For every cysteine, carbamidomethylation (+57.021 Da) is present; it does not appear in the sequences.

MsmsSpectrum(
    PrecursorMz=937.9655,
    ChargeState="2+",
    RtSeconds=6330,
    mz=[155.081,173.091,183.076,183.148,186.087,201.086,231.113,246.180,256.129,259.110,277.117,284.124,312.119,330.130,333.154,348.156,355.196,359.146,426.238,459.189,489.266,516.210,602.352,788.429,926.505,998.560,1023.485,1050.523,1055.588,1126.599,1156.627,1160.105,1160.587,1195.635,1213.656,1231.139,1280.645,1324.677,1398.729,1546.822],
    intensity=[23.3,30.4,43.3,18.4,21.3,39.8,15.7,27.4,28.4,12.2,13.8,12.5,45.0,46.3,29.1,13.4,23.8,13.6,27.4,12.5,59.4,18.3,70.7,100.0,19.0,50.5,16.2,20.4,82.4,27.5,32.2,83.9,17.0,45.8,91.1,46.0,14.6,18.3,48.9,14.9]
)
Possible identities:
  EAEFGQGTGPIWLNEVK, high
Formula: C85H127N21O27
Calculated monoisotopic mass: 1873.9210 Da
Intensity explained: 72%
Backbone bonds with an ion: 11 of 16
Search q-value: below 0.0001
Taxon: Homo sapiens
Measured neutral mass: 1873.916 Da
Order not fixed by the main ion series: E1-A2, G5-Q6, P10-I11, N14-E15, V16-K17
Fragment assignments: int GP (155.081) | a2 (173.091) | b2-H2O (183.076) | int GQ (186.087) | b2 (201.086) | y2 (246.180) | int TGP (256.129) | int EF (277.117) | b3-H2O (312.119) | b3 (330.130) | int FGQ (333.154) | int AEF (348.156) | b4-H2O (459.189) | y4 (489.266) | b5-H2O (516.210) | y5 (602.352) | y6 (788.429) | y8 (998.560) | y9 (1055.588) | y10 (1156.627) | y11-H2O (1195.635) | y11 (1213.656) | y12-NH3 (1324.677) | y13 (1398.729)

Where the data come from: Taxonomy: Homo sapiens. Recorded for this sample: material: retinal pigment epithelium, organelle-enriched fraction; clinical group: early AMD (Minnesota Grading System stage 2). Cleavage enzyme: trypsin. Recorded on Orbitrap Fusion Lumos.